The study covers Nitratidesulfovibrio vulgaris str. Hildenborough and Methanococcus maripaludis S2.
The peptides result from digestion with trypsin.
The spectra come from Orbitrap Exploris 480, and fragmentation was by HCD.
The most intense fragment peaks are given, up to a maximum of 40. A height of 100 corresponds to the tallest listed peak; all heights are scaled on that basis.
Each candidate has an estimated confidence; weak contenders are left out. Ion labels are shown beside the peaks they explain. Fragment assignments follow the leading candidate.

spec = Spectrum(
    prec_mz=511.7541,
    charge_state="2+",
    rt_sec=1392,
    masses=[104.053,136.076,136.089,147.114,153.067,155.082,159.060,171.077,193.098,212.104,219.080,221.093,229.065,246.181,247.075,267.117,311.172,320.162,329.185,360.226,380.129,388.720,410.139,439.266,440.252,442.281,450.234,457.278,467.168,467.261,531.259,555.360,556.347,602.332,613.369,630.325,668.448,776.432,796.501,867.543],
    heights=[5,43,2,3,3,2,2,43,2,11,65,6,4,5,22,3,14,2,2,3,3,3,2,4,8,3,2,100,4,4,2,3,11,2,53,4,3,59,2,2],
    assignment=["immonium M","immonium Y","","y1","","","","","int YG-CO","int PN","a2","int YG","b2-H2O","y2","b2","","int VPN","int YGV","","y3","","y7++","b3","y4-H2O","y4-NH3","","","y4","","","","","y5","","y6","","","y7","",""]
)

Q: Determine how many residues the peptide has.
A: Length: 9 residues.

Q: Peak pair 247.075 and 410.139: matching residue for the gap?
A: That is a gap of 163.064, so it matches tyrosine (Y) (residue mass 163.063).

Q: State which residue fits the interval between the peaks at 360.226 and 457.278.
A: The gap amounts to 97.052; the matching residue is proline (P) at residue mass 97.053.

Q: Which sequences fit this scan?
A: DMYGVPNVK
Confidence in the match: 99%
Probable second peptide in the scan: GPAQIIPAVR [z=2] - b2 155.082, y4 442.281, b5 467.261, y5 555.360, y6 668.448, y7 796.501, y8 867.543